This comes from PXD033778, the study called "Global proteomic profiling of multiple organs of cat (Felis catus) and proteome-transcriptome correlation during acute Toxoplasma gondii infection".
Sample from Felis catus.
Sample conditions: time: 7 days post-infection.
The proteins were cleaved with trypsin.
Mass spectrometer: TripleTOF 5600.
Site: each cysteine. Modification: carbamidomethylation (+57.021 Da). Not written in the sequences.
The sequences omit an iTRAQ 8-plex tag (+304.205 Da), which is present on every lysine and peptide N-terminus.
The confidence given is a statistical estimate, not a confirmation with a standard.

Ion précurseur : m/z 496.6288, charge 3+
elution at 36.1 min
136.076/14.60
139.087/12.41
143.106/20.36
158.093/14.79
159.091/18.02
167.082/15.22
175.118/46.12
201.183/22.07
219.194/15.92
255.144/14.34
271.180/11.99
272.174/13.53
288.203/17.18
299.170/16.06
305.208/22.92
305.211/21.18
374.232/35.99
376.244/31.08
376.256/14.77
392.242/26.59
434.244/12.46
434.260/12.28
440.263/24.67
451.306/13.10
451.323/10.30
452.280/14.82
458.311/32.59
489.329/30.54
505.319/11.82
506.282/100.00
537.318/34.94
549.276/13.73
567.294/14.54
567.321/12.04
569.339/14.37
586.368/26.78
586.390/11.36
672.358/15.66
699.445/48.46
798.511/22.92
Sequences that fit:
1. SNPSVLQGLLR, 90%
Modified residues: only the fixed ones; Molecular formula: C58[13C]7H114N19[15N]O19; Calculated monoisotopic mass: 1486.8774 Da; Precursor mass error: -8.6 ppm; Explained intensity: 47%; Bond coverage: 8 of 10; Protein: UBR-type domain-containing protein (UBR4, A0ABI7ZK53); Residues: 4717-4727; Measured neutral mass: 1486.865 Da
Annotated peaks:
b2 506.282
y6 699.445
y1 175.118
y4 458.311
y5 586.368
b1 392.242
y7 798.511
whole tag 305.211
y2 288.203
internal LQG 299.170
b4-H2O 672.358
y1-NH3 158.093
y5-NH3 569.339
y2-NH3 271.180